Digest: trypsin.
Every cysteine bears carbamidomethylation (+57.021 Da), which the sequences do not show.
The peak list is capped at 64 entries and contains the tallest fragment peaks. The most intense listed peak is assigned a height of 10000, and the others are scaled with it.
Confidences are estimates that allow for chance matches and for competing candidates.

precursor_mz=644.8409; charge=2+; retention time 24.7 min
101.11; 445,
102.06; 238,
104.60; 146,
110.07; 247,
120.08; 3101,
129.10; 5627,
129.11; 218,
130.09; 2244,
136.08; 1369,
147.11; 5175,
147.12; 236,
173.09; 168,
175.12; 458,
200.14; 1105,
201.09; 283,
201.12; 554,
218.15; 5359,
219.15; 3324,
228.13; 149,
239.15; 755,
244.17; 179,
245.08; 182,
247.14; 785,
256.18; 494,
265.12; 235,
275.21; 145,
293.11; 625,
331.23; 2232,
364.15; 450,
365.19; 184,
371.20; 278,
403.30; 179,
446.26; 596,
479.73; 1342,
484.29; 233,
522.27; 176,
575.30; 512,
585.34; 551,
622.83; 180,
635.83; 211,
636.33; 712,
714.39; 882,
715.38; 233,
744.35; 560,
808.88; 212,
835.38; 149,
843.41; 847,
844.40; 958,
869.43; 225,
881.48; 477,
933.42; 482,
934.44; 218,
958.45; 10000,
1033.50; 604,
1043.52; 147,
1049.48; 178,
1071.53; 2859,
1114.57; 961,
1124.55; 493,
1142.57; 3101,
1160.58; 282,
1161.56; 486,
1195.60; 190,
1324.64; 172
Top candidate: unassigned